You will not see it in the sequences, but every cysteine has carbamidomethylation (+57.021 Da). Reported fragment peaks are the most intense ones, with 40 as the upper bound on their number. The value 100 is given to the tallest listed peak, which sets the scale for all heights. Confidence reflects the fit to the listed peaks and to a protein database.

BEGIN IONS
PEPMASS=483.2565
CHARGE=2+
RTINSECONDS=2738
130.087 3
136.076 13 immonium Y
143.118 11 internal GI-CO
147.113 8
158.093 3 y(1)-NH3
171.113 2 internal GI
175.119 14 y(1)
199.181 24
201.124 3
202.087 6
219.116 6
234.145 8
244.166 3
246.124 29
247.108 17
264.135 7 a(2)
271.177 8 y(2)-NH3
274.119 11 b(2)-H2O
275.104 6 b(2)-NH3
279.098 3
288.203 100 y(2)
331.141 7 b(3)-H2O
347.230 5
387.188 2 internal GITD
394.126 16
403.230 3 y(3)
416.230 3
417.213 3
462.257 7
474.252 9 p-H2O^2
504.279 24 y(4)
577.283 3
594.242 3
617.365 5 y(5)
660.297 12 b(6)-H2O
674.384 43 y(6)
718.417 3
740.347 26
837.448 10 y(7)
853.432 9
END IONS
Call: QYGITDLR, probability 99%
Modifications: none; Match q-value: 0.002; Neutral mass: 964.498 Da

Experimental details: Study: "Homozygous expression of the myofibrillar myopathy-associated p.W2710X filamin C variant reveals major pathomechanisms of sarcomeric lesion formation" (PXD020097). The sample is from Mus musculus. The study examines homozygous knock-in mice carrying the myofibrillar myopathy-associated filamin C p.W2711X truncation to uncover mechanisms of sarcomeric lesion formation. Type I and type II fibers were laser-microdissected from soleus muscle of homozygous and wild-type mice and compared by label-free spectral-counting proteomics. Sample conditions: material: soleus muscle fiber sarcoplasm, laser-microdissected; extract: tryptic digest. Protein cleavage by trypsin. Mass spectrometer used: Q Exactive.